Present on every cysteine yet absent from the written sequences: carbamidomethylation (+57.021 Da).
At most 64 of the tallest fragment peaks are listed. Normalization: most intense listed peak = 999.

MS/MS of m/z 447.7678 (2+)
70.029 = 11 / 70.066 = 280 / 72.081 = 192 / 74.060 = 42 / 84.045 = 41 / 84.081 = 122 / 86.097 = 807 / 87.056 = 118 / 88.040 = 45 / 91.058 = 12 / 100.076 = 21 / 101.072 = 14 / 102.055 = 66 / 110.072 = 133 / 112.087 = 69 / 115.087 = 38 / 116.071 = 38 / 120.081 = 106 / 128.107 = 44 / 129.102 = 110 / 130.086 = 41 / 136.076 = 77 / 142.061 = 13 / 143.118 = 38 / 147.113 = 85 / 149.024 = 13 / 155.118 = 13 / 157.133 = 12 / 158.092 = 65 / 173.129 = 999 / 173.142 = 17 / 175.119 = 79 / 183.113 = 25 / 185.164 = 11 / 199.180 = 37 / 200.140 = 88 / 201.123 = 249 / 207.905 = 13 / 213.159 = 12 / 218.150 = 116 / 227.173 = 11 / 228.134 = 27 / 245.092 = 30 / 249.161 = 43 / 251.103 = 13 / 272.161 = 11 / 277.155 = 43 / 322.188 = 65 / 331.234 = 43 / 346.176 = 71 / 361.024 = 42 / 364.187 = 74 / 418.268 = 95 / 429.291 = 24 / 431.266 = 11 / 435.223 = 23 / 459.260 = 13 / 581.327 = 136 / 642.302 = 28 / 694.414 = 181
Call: SLLYSIAK
ID confidence: 0.99
Mods: none
Formula: C42H71N9O12
Theoretical neutral mass: 893.5222 Da
Precursor mass error: -1.3 ppm
Backbone bonds with an ion: 6 of 7
Peptide ends: one end was not made by the enzyme
Ion assignments: {"84.081": "imm K-NH3", "86.097": "imm L/I", "129.102": "y1-H2O", "130.086": "y1-NH3", "136.076": "imm Y", "147.113": "y1", "173.129": "a2", "183.113": "b2-H2O", "199.180": "internal-LL-CO", "200.140": "y2-H2O", "201.123": "b2", "218.150": "y2", "227.173": "internal-LL", "249.161": "internal-LY-CO", "251.103": "internal-YS", "272.161": "internal-SIA", "277.155": "internal-LY", "331.234": "y3", "346.176": "internal-LYS-H2O", "364.187": "internal-LYS", "418.268": "y4", "435.223": "internal-YSIA", "459.260": "b4-H2O", "581.327": "y5", "694.414": "y6"}

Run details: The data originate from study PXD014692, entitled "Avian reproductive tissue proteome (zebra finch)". The sample was obtained from Taeniopygia guttata. The study characterises the germline-restricted chromosome (GRC) of the zebra finch and tests whether GRC-linked gene paralogs are translated. Testes from seven males and ovaries from two females were analysed by gel-fractionated shotgun proteomics, searching for peptides specific to GRC-linked versus autosomal paralogs. Proteolysis: trypsin. These are HCD spectra acquired on Q Exactive.